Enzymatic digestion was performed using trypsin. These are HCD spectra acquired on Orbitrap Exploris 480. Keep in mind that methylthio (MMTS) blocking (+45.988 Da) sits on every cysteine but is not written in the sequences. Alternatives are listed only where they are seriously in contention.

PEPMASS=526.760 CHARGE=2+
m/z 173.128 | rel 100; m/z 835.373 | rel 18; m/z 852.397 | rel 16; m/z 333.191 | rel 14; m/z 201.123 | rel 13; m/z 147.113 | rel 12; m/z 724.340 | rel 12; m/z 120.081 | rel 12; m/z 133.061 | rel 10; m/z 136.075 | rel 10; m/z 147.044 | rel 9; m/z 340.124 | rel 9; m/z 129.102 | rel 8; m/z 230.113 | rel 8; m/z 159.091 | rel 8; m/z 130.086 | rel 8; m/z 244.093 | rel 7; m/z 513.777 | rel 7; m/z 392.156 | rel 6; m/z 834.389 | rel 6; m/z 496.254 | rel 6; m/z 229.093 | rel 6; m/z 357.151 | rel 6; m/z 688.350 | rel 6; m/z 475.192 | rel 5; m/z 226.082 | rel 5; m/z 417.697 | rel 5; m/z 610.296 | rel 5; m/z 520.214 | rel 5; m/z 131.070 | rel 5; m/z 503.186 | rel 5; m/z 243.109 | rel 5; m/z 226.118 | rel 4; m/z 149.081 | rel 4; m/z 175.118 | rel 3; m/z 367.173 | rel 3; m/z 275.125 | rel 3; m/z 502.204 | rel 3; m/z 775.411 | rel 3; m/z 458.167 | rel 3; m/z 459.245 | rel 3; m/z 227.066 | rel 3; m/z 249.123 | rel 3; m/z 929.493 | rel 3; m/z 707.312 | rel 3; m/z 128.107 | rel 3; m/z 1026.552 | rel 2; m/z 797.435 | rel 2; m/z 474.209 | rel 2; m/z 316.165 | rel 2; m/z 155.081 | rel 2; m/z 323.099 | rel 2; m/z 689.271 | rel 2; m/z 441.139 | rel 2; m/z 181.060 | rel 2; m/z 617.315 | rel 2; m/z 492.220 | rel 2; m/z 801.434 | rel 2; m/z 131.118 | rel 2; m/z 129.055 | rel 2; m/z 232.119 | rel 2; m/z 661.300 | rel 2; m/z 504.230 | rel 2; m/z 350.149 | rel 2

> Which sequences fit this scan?
SLQNNYWK (high)

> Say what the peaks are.
173.128	a2
835.373	y6-NH3
852.397	y6
333.191	y2
201.123	b2
147.113	y1
724.340	y5
136.075	immonium Y
129.102	y1-H2O
159.091	immonium W
130.086	y1-NH3
392.156	internal NNY
496.254	y3
229.093	internal NN
357.151	internal QNN
610.296	y4
520.214	internal QNNY
243.109	internal QN
707.312	y5-NH3
316.165	y2-NH3
350.149	internal YW

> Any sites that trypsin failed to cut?
Missed sites: 0.

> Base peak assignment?
Peak at m/z 173.128, assigned a2: the first 2 residues (SL), charge 1+, minus CO.